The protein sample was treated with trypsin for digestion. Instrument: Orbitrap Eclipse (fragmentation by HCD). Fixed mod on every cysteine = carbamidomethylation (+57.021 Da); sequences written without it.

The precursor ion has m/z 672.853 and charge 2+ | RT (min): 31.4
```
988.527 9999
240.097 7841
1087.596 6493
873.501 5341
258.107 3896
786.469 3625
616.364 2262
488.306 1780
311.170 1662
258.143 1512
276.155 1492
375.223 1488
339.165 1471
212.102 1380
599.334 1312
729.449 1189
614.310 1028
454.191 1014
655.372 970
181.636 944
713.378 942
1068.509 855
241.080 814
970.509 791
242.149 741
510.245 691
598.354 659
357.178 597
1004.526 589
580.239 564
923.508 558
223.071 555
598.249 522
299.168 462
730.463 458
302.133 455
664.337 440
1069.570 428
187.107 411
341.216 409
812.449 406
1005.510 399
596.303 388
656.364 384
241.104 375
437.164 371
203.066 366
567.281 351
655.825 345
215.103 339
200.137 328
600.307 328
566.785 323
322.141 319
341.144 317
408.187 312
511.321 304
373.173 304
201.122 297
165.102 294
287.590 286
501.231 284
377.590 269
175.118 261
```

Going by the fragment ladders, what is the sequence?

For the precursor at m/z 672.853 in charge state 2+, the neutral mass is 1343.691 Da.

y-ion ladder, read starting at the C-terminus, from H2O plus a proton (19.018):
y2 276.155: +257.137 = maybe E + K, or R + T; order not shown
y3 375.223: +99.068 = V
y4 488.306: +113.083 = L/I
y5 616.364: +128.058 = Q
y6 729.449: +113.085 = L/I
y7 786.469: +57.020 = G
y8 873.501: +87.032 = S
y9 988.527: +115.026 = D
y10 1087.596: +99.069 = V
Taking the last y ion from MH+ leaves 257.10 = maybe A + W, or C(+57.02) + P, or E + Q; order not shown

b ions in order from the N-terminus, measured from a proton (1.007):
b2 258.107: +257.100 = maybe A + W, or C(+57.02) + P, or E + Q; order not shown
b3 357.178: +99.071 = V

Result: [257.100 Da]VDSGLQLV[257.137 Da], incomplete where a mass is shown. Leu and Ile weigh the same, so both are written L.

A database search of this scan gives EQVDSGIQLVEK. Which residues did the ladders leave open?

EQ weighs 257.101, for the gap of 257.100.
EK weighs 257.138, for the gap of 257.137.
Whole peptide: calculated 1343.693 Da, measured 1343.691.

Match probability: 0.99
Fragment matches:
m/z 187.107: VD-CO internal
m/z 203.066: DS internal
m/z 215.103: VD internal
m/z 240.097: b2-H2O
m/z 241.080: b2-NH3
m/z 242.149: IQ internal
m/z 258.107: b2
m/z 258.143: y2-H2O
m/z 276.155: y2
m/z 299.168: GIQ internal
m/z 302.133: VDS internal
m/z 339.165: b3-H2O
m/z 341.216: QLV internal
m/z 357.178: b3
m/z 373.173: DSGI internal
m/z 375.223: y3
m/z 454.191: b4-H2O
m/z 488.306: y4
m/z 598.249: b6-H2O
m/z 598.354: y5-H2O
m/z 599.334: y5-NH3
m/z 616.364: y5
m/z 664.337: parent-NH3++
m/z 729.449: y6
m/z 786.469: y7
m/z 873.501: y8
m/z 970.509: y9-H2O
m/z 988.527: y9
m/z 1087.596: y10